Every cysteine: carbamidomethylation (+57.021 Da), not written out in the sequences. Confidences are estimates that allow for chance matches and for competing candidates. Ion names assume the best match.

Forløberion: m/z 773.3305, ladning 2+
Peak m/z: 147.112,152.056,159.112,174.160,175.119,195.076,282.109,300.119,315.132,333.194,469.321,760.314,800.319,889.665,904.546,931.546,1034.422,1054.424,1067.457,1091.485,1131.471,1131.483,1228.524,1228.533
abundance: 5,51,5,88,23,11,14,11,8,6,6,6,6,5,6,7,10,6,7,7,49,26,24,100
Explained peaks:
175.119,y1
800.319,y6
1034.422,y8
1131.483,y9
1228.533,y10
300.119,b3-H2O
Potential peptides:
#1 [Acetyl]-TSSPPSFMSYEDR | 0.90
Modified residues: acetylation on the N-terminus; Elemental formula: C66H96N16O25S; Theoretical neutral mass: 1544.6453 Da; Error: +0.7 ppm; Explained intensity: 36%; Backbone bonds with an ion: 5 of 12; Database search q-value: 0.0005; Protein match: tRNA (adenine(58)-N(1))-methyltransferase catalytic subunit TRMT61A (CELE_W02A11.1, G5EGR8); Protein's organism: Caenorhabditis elegans; Measured neutral mass: 1544.646 Da; Order not fixed by the main ion series: T1-S3, S6-F7, M8-D12

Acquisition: Organism(s): Caenorhabditis elegans. Conditions of this sample: material: whole worm lysate, RNA bait pulldown; time: gravid adult; medium: NGM plates with E. coli HB101. Peptides were generated by digestion with trypsin. MS instrument: Q Exactive. Fragments with a clear isotope pattern were recalculated as singly charged ions.